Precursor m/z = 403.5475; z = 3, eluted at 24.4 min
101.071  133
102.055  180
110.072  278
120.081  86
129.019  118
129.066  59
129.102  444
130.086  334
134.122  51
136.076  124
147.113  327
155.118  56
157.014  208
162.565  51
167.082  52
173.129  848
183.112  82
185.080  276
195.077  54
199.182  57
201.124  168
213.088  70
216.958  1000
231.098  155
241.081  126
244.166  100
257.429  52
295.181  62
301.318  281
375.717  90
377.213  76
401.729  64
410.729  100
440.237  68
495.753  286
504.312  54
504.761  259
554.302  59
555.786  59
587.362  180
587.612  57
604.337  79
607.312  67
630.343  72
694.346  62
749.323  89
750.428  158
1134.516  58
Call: TVEEYGRNIK
Certainty: firm
Alternatives: none found
Formula: C52H85N15O18; Monoisotopic mass: 1207.6197 Da; Mass error: +0.8 ppm; Source protein: Spectrin beta chain, erythrocytic (Sptb, P15508); Taxon: Mus musculus; Precursor neutral mass: 1207.621 Da; Residues the ladder does not order: G6-I9
Marked peaks: 147.11: y(1) +K; 587.36: y(5); 750.43: y(6) +Y; 375.72: y(6)++; 440.24: y(7)++ +E; 504.76: y(8)++ +E; 554.30: y(9)++ +V; 201.12: b(2) +TV; 129.10: y(1)-H2O; 130.09: y(1)-NH3; 495.75: y(8)-H2O++; 183.11: b(2)-H2O; 173.13: a(2); 102.06: immonium E; 136.08: immonium Y

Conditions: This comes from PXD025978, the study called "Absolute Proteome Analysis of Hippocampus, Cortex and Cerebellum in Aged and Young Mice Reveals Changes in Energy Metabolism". Source organism: Mus musculus. Conditions of this sample: strain: C57BL/10J; extract: SDS lysate, MED FASP LysC and trypsin digest. The digest was prepared with trypsin. The peptide ions were fragmented by HCD; the mass spectrometer was Q Exactive HF.